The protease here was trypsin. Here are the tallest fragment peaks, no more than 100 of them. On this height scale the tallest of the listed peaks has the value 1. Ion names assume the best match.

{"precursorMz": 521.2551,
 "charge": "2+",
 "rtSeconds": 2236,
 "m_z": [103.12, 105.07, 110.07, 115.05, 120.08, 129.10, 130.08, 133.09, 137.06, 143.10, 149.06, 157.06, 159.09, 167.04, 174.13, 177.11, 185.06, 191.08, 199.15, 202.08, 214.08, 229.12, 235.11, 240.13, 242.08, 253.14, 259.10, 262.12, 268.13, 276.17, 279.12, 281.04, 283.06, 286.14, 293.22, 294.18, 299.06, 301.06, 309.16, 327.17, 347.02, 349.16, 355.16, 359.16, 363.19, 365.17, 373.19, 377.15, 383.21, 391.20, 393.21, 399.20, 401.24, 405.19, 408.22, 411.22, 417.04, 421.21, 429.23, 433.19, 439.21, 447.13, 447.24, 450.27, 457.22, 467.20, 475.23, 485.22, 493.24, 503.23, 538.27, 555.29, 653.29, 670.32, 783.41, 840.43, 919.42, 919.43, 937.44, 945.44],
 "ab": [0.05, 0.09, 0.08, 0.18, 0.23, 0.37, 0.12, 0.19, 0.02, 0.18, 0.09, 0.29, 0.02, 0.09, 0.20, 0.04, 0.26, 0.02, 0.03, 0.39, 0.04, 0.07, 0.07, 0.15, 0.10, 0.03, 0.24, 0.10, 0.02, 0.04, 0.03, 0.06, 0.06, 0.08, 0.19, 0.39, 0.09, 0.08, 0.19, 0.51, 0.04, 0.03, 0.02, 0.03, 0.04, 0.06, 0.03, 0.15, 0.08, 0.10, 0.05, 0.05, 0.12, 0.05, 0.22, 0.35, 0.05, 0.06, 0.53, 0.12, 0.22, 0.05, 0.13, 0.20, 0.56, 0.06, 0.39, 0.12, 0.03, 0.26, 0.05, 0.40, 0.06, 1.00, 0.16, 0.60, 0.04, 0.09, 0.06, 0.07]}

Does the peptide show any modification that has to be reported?
No reportable modification.

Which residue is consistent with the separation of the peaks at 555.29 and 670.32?
The distance between the peaks is 115.03, which fits the residue mass of aspartate (D), 115.03.

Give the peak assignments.
- y2, 294.18
- y3, 408.22
- y4, 555.29
- y5, 670.32
- y6, 783.41
- y7, 840.43
- b2, 202.08
- b3, 259.10
- y1-H2O, 129.10
- y2-H2O, 276.17
- y3-NH3, 391.20
- y4-NH3, 538.27
- y5-NH3, 653.29
- y8-NH3, 937.44
- b3-NH3, 242.08
- b4-NH3, 355.16
- internal-GLD, 286.14
- imm. F, 120.08

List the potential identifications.
1. SNGLDFNFK [0.99]

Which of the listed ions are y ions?
y2, y3, y4, y5, y6 and y7.

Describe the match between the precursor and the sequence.
Theory gives m/z 521.2536; the error is then +2.8 ppm.

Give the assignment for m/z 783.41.
m/z 783.41 is identified as y6, representing the last 6 residues (LDFNFK), charge 1+.

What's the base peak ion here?
m/z 670.32 is assigned as y5, that is, the last 5 residues (DFNFK), charge 1+.